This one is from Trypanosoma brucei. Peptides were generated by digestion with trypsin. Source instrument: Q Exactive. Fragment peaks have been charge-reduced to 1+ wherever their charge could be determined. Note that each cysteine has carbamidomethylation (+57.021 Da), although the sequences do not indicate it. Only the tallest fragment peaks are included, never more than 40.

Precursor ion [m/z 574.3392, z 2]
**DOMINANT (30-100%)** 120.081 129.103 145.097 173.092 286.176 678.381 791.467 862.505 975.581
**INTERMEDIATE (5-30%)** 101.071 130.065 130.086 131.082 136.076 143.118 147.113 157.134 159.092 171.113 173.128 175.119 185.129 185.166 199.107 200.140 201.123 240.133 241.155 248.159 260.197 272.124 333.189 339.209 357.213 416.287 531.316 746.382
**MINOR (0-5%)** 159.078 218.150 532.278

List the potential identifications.
TALALFDGVLK [0.99]

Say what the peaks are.
  147.113 y1
  260.197 y2
  416.287 y4
  531.316 y5
  678.381 y6
  791.467 y7
  862.505 y8
  975.581 y9
  173.092 b2
  286.176 b3
  357.213 b4
  129.103 y1-H2O
  130.086 y1-NH3
  145.097 a2
  157.134 internal AL-CO
  185.129 internal AL
  272.124 internal DGV
  120.081 F immonium

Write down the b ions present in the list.
b2, b3 and b4.

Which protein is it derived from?
Kinesin, putative (Tb11.02.0090, Q386R1), residues 1147 to 1157.